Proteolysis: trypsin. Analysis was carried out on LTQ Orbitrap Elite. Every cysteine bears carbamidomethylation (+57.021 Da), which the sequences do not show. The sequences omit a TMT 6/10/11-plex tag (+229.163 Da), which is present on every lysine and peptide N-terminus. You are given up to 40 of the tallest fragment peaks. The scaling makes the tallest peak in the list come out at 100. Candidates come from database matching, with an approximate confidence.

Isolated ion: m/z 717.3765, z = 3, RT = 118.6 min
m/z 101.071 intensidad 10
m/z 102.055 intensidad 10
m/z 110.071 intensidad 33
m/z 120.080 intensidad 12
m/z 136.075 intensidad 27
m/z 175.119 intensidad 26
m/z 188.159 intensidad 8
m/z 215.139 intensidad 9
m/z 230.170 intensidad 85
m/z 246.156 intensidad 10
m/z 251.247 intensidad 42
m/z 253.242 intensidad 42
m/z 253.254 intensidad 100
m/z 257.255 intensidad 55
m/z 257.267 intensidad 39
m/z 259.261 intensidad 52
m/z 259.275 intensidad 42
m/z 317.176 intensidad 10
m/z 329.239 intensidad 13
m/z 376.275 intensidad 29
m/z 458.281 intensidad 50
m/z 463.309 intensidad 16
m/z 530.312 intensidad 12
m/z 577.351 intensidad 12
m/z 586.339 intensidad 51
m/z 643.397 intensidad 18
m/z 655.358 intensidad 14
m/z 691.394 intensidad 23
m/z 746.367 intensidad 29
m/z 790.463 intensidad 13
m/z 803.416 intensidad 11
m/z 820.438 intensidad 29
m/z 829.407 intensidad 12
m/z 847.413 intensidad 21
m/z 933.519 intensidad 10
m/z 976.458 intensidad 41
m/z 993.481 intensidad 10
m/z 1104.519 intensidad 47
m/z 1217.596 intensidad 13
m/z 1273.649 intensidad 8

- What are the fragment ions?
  {"376.275": "y1", "463.309": "y2", "577.351": "y3", "691.394": "y4", "820.438": "y5", "933.519": "y6", "329.239": "b1", "458.281": "b2", "586.339": "b3", "746.367": "b4", "847.413": "b5", "976.458": "b6", "1104.519": "b7", "1217.596": "b8", "803.416": "y5-NH3", "829.407": "b5-H2O", "101.071": "immonium Q", "102.055": "immonium E", "230.170": "intact tag"}

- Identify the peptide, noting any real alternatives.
  VEQCTEQLLENNSK
Certainty: 99%

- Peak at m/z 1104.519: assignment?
  At m/z 1104.519: b7, corresponding to the first 7 residues (VEQCTEQ), charge 1+.

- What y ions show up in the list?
  y1, y2, y3, y4, y5 and y6.